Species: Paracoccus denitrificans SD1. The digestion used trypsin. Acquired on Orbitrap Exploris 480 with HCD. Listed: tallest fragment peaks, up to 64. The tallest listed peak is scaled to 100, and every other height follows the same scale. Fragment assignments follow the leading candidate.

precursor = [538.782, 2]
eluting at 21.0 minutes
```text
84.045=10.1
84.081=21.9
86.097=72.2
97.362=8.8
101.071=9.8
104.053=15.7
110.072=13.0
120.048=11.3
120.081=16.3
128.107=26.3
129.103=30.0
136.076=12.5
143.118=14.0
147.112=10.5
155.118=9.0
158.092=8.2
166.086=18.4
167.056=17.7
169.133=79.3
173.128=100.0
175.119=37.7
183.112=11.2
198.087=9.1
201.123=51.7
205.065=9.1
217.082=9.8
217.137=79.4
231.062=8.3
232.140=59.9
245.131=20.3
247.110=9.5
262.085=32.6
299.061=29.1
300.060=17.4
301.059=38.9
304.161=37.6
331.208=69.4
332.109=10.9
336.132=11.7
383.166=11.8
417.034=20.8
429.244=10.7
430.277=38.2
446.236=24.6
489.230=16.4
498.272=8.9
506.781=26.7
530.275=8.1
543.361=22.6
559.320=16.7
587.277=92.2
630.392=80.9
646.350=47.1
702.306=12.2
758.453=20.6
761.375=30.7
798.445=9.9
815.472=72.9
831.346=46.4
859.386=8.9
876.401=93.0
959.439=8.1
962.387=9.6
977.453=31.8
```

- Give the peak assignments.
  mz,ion
84.045,Q-NH3 immonium
86.097,L/I immonium
101.071,Q immonium
104.053,M immonium
158.092,y1-NH3
175.119,y1
198.087,b3-CH4SO
232.140,y2
262.085,b3
331.208,y3
383.166,b5-CH4SO
430.277,y4
506.781,p-CH4SO++
543.361,y5
630.392,y6
758.453,y7
798.445,y8-NH3
815.472,y8

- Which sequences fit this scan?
  #1 GGM[+15.9949]GQSIVVGR, firm
Further peaks fit a co-eluting peptide: VTDDSIDVGR [z=2] - b2 201.123, y4 446.236, y5 559.320, y6 646.350, y7 761.375, y8 876.401, y9 977.453